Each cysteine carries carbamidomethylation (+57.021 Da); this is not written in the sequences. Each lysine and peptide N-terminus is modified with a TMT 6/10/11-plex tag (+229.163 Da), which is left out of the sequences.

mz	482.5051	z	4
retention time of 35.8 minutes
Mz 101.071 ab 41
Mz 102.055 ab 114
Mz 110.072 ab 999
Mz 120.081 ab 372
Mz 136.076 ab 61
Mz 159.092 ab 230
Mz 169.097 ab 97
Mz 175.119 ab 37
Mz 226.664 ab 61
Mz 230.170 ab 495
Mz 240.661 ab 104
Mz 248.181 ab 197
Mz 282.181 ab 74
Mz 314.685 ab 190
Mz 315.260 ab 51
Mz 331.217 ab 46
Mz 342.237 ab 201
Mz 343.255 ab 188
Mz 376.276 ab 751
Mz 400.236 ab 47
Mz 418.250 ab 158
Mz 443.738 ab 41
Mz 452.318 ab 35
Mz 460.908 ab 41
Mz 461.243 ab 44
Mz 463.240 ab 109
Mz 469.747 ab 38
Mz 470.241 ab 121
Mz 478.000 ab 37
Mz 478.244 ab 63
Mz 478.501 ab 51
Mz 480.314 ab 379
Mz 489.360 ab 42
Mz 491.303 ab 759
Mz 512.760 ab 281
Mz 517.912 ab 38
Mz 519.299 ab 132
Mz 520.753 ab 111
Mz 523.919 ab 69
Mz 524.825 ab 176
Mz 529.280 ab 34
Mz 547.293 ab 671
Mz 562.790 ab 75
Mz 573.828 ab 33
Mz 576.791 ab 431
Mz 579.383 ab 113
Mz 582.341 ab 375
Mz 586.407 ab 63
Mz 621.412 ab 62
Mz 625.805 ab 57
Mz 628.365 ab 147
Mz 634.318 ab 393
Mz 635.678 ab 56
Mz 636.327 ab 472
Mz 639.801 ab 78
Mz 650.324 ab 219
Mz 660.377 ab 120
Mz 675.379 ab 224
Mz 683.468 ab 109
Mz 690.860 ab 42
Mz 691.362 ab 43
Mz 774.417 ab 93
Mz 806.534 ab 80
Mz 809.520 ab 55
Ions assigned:
Q immonium	101.071
E immonium	102.055
H immonium	110.072
F immonium	120.081
whole tag	230.170
y3 2+	314.685
b1	331.217
y1	376.276
b2-H2O	400.236
b2	418.250
y5-NH3 2+	443.738
y9 3+	460.908
y9 3+ M+1	461.243
precursor-H2O 4+	478.000
precursor-NH3 4+	478.244
y2	491.303
a3	519.299
y6 2+	520.753
b3-H2O	529.280
b3	547.293
y8-NH3 2+	625.805
y3	628.365
y8 2+	634.318
b4	660.377
y9 2+	690.860
y9 2+ M+1	691.362
b5	774.417
Sequences that fit: {"TSELNLDQFHDK + a sodium ion in place of a proton (+21.982 Da) (site open)": 0.90}
Source protein: Calnexin (Canx, P35565); Residues: 172-183; Organism: Rattus norvegicus; Neutral mass: 1925.991 Da

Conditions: The sample is from Rattus norvegicus. Conditions of this sample: material: adenohypophysis; multiplexed conditions: negative control and GnRH (gonadorelin) treated. The protein sample was treated with trypsin for digestion. How were the spectra acquired? On Q Exactive HF, using HCD.